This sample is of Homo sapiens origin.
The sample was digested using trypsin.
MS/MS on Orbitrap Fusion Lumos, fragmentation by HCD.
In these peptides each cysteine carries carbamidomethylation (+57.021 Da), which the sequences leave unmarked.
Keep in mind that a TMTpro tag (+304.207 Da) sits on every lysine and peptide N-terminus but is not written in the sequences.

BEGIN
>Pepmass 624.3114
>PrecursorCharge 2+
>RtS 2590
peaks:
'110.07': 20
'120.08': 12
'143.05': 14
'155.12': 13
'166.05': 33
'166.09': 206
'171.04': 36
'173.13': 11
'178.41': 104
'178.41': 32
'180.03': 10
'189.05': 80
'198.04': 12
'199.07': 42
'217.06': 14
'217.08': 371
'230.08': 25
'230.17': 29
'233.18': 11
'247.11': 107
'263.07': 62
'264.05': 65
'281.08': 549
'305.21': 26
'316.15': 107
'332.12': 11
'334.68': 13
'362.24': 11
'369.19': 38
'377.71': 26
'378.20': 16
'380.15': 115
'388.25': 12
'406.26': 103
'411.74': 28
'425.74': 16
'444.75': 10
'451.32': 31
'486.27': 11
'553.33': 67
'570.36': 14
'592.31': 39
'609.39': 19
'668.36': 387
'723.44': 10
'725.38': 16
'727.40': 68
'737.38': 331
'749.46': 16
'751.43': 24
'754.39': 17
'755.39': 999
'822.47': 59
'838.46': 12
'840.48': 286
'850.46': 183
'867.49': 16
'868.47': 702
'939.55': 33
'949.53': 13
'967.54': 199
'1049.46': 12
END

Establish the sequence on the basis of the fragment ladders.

A neutral mass of 1246.608 Da follows from the precursor at m/z 624.3114 with charge 2+.

b ladder, starting at 1.007 for a proton, read from the N-terminus:
b1 406.26: +405.25 = T with the terminal +304.21
b2 553.33: +147.07 = F
b3 668.36: +115.03 = D
b4 755.39: +87.03 = S
b5 868.47: +113.08 = L/I
b6 967.54: +99.07 = V
Mass difference, last b ion to MH+ minus H2O: 262.06 = possibly D + M(+15.99), or M + M

What the steps support is TFDSLV[262.06 Da]; they leave the rest open. Leu and Ile weigh the same, so both are written L.

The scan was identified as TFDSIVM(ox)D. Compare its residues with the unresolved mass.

262.06: M(ox)D, 262.062 by calculation
Its calculated mass is 1246.608 Da, and the precursor gives 1246.608.

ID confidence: 0.99
Peak assignments: {"b4": 755.39, "b5": 868.47, "y2": 281.08, "b3": 668.36, "y2-CH4SO": 217.08, "b4-H2O": 737.38, "a5": 840.48, "b6": 967.54, "b5-H2O": 850.46, "y3": 380.15, "int. VM(ox)": 247.11, "y3-CH4SO": 316.15, "b1": 406.26, "a4": 727.40, "b2": 553.33, "y2-H2O": 263.07, "parent-CH4SO++": 592.31, "a6": 939.55, "cleaved tag": 305.21, "b6-H2O": 949.53, "imm. F": 120.08}